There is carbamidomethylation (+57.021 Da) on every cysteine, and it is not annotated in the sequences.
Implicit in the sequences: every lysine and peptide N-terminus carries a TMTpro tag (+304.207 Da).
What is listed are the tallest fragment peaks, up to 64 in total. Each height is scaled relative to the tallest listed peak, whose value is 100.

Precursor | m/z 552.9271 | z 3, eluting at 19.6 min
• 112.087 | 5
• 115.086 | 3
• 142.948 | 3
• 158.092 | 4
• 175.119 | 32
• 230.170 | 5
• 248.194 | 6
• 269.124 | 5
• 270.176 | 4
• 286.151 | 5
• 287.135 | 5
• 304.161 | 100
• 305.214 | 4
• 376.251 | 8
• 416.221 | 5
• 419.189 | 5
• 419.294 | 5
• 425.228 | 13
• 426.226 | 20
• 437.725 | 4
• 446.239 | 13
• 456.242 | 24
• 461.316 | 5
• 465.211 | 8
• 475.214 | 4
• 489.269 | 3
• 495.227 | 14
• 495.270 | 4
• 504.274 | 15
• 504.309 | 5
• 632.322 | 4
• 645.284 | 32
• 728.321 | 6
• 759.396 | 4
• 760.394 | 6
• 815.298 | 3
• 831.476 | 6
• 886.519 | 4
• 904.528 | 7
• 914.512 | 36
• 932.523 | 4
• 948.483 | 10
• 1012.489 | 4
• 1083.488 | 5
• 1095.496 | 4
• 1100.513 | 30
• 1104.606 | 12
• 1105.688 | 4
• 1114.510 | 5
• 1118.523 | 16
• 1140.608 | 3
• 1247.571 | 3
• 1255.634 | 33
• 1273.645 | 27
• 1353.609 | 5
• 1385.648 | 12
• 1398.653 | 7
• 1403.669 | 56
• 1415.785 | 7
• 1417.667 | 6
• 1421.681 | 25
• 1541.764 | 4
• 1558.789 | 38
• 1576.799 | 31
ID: AQNGRT(ph)PEDER, probability 99%
Modifications: phosphorylation on T6; Matched intensity: 37%; Bonds covered: 7 of 10; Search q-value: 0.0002; Organism: Mus musculus; Order not fixed by the main ion series: N3-R5, P7-E8
Marked peaks:
m/z 175.12: y1
m/z 304.16: y2
m/z 419.19: y3
m/z 645.28: y5
m/z 376.25: b1
m/z 504.31: b2
m/z 831.48: b5
m/z 1012.49: b6
m/z 1353.61: b9
m/z 158.09: y1-NH3
m/z 286.15: y2-H2O
m/z 287.14: y2-NH3
m/z 728.32: y6-H3PO4
m/z 914.51: b6-H3PO4
m/z 1140.61: b8-H3PO4
m/z 1255.63: b9-H3PO4
m/z 112.09: immonium R-NH3
m/z 305.21: intact tag

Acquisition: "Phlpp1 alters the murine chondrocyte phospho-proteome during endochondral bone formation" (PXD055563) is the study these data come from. The sample is from Mus musculus. Recorded for this sample: material: chondrocytes; extract: phosphopeptide enriched (Fe-NTA); fraction: 03. Protein digestion was performed with trypsin. Spectra were acquired on Orbitrap Fusion Lumos.